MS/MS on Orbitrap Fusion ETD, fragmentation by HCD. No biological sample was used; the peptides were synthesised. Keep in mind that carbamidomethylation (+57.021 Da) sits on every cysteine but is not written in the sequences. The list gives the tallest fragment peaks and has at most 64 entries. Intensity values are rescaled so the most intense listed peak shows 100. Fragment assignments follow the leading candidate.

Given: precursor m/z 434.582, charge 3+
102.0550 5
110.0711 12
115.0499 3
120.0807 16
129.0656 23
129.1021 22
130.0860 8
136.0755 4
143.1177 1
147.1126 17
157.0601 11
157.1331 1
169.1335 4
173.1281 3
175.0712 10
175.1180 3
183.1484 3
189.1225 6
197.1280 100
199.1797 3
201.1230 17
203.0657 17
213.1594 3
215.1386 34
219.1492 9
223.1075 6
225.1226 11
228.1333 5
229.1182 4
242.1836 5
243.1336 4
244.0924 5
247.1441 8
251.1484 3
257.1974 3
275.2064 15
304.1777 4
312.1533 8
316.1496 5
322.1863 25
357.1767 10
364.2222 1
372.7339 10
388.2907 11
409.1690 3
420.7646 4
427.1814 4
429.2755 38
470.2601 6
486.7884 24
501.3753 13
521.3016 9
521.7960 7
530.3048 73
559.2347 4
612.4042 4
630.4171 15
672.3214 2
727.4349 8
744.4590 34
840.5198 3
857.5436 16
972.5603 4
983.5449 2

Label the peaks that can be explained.
147.1126 -> y1, 275.2064 -> y2, 388.2907 -> y3, 501.3753 -> y4, 630.4171 -> y5, 744.4590 -> y6, 372.7339 -> y6^2, 857.5436 -> y7, 429.2755 -> y7^2, 486.7884 -> y8^2, 530.3048 -> y9^2, 243.1336 -> b2, 672.3214 -> b6, 129.1021 -> y1-18, 130.0860 -> y1-17, 257.1974 -> y2-18, 612.4042 -> y5-18, 727.4349 -> y6-17, 364.2222 -> y6-17^2, 840.5198 -> y7-17, 420.7646 -> y7-17^2, 521.3016 -> y9-18^2, 521.7960 -> y9-17^2, 225.1226 -> b2-18, 312.1533 -> b3-18, 427.1814 -> b4-18, 102.0550 -> a1, 215.1386 -> a2, 173.1281 -> int IS-28, 175.0712 -> int SD-28, 201.1230 -> int IS, 203.0657 -> int SD, 228.1333 -> int LN, 229.1182 -> int DL, 242.1836 -> int LK, 244.0924 -> int NE, 316.1496 -> int ISD, 357.1767 -> int LNE, 470.2601 -> int LNEL

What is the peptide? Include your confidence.
EISDLNELLKK (prob. 99%)

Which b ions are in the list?
b2 and b6.

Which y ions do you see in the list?
y1, y2, y3, y4, y5, y6, y7, y8 and y9.